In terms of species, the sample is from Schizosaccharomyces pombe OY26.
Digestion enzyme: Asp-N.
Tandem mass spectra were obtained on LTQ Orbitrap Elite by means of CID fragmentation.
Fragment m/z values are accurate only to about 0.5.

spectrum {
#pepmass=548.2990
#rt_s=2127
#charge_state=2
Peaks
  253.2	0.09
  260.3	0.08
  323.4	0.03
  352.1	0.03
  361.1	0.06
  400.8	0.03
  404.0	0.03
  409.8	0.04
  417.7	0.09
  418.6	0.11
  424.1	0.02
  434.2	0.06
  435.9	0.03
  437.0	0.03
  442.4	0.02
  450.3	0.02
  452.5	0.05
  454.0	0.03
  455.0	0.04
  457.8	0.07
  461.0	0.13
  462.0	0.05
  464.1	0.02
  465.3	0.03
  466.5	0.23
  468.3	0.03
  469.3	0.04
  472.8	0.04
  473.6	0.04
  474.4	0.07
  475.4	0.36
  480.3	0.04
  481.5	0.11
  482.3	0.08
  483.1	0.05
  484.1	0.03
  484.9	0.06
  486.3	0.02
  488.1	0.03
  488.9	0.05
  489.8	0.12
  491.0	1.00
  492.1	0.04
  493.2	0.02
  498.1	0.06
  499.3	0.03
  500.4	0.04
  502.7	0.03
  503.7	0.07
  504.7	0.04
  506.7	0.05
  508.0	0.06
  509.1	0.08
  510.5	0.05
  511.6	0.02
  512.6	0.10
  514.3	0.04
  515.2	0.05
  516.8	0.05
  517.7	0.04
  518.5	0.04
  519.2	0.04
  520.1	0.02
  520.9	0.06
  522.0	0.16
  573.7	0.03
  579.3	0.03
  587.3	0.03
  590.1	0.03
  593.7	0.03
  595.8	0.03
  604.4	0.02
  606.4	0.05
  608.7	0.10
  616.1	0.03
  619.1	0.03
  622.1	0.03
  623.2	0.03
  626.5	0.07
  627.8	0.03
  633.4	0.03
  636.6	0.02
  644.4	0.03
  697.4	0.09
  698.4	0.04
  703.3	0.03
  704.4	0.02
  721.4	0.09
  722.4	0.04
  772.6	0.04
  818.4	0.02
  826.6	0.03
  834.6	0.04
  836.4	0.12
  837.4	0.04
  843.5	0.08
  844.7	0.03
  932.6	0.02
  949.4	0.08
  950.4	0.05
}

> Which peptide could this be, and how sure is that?
DHARKLDLQ
Posterior probability: 99%
Runners-up: none

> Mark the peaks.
{"b2": 253.2, "y2": 260.3, "b8++": 475.4, "b4": 480.3, "y8++": 491.0, "b6": 721.4, "b6 13C": 722.4, "b7-H2O": 818.4, "b7": 836.4, "b7 13C": 837.4, "y7": 843.5, "y7 13C": 844.7, "b8": 949.4, "b8 13C": 950.4}